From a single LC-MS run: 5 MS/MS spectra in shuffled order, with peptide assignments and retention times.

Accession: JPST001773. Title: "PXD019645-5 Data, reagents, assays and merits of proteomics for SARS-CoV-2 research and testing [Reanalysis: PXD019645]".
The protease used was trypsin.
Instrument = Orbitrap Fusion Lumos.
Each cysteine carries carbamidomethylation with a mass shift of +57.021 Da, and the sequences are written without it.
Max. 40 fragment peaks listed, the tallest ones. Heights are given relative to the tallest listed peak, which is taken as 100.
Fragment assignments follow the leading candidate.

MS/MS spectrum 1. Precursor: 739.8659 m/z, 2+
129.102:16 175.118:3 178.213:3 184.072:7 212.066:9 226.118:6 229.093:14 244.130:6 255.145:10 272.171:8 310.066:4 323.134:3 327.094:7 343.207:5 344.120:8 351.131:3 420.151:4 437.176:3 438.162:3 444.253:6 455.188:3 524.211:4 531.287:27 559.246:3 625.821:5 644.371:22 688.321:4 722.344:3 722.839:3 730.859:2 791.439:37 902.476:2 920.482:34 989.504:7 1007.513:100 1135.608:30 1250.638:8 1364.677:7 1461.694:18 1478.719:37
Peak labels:
175.118  y1
212.066  b2-NH3
229.093  b2
244.130  DK internal
255.145  y2-NH3
272.171  y2
327.094  b3-NH3
343.207  y3
344.120  b3
444.253  y4
455.188  b4-NH3
531.287  y5
559.246  b5
625.821  y11(2+)
644.371  y6
730.859  prec-H2O(2+)
791.439  y7
902.476  y8-H2O
920.482  y8
989.504  y9-H2O
1007.513  y9
1135.608  y10
1250.638  y11
1364.677  y12
1478.719  prec
Peptide: NNDKSEFLSTAPR - 0.99
RT: 5.9 min

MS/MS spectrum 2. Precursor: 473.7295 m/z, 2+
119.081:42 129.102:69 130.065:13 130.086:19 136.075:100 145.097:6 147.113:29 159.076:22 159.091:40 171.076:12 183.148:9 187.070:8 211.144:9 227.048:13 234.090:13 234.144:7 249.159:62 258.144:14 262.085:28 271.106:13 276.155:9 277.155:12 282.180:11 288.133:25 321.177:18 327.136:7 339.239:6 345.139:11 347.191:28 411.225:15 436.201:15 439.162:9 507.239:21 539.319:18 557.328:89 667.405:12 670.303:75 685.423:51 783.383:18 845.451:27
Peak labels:
129.102  y1-H2O
130.086  y1-NH3
136.075  imm(Y)
147.113  y1
234.144  y2
249.159  a2
277.155  b2
321.177  y3
436.201  y4
507.239  y5
670.303  y6
783.383  y7
Peptide: YLYADSSK - 0.99
RT: 5.0 min

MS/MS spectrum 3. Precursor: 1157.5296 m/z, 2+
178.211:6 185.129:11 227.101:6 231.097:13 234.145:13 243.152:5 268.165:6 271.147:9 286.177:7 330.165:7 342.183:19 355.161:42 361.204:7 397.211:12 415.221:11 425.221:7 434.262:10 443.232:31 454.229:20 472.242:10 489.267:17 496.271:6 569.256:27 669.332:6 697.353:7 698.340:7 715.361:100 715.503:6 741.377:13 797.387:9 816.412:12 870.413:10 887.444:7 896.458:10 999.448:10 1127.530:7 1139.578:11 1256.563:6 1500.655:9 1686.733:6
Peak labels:
185.129  b2
234.145  y2
268.165  b3-H2O
286.177  b3
330.165  TEV internal
397.211  b4-H2O
415.221  b4
434.262  y4
496.271  b5-H2O
797.387  b7-NH3
870.413  y7
999.448  y8
1127.530  y9
1500.655  y12
1686.733  y13
Peptide: LATEVNWDEEKECFESLSK - 0.99
RT: 11.5 min

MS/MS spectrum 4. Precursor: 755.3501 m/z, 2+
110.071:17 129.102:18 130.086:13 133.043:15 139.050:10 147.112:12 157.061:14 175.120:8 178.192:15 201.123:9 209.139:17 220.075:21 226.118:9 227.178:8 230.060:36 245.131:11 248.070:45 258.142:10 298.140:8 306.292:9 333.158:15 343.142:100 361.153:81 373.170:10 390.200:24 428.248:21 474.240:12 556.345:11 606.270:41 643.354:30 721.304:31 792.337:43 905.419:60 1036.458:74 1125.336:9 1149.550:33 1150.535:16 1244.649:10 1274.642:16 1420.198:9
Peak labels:
129.102  y1-H2O
130.086  y1-NH3
133.043  a1
147.112  y1
201.123  SI internal
220.075  a2
230.060  b2-H2O
245.131  LM internal
248.070  b2
258.142  y2-H2O
333.158  a3
343.142  b3-H2O
361.153  b3
373.170  y3-NH3
390.200  y3
474.240  b4
606.270  y5
721.304  y6
792.337  y7
905.419  y8
1036.458  y9
1149.550  y10
Peptide: CSILMLADSENEK - 0.99
RT: 11.2 min

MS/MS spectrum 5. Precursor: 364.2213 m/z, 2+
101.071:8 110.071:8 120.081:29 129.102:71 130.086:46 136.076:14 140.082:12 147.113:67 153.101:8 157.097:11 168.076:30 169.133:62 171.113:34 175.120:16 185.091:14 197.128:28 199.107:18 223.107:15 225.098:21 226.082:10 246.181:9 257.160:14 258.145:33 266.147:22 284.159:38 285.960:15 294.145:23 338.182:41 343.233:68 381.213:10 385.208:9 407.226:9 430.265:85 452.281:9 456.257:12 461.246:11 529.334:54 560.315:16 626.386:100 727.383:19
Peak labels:
129.102  y1-H2O
130.086  y1-NH3
147.113  y1
157.097  SP-CO internal
169.133  PV-CO internal
171.113  a2
185.091  SP internal
197.128  PV internal
199.107  b2
246.181  y2
284.159  PVS internal
343.233  y3
381.213  PVSP internal
385.208  b4
430.265  y4
529.334  y5
626.386  y6
Peptide: TPVSPVK - 0.99
RT: 3.8 min